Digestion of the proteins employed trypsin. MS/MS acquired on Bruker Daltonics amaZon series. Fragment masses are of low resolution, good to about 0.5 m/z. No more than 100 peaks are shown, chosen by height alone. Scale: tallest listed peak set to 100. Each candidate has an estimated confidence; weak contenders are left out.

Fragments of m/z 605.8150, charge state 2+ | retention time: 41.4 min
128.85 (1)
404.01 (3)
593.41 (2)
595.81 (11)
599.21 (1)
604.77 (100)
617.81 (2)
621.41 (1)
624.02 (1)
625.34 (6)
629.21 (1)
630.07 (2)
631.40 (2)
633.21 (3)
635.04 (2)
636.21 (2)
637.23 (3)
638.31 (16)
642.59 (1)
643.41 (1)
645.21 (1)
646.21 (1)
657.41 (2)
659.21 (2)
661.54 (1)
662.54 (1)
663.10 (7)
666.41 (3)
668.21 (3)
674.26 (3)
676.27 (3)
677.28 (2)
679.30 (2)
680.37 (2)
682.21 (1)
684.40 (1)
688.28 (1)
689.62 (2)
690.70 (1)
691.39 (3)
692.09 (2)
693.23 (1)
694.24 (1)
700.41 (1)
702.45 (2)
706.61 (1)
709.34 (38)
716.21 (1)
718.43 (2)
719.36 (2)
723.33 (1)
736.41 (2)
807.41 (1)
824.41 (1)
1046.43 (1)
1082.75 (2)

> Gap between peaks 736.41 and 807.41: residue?
The match is alanine (A): gap 71.00, residue mass 71.04.

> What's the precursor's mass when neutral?
M = (m/z − 1.00728) × 2 = 1209.615 Da.

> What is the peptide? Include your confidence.
KMIEAYAADAK, 85%

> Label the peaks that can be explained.
638.31 y6, 709.34 y7, 736.41 b6, 807.41 b7, 691.39 y7-H2O, 718.43 b6-H2O, 1046.43 b10-H2O

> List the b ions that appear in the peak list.
b6 and b7.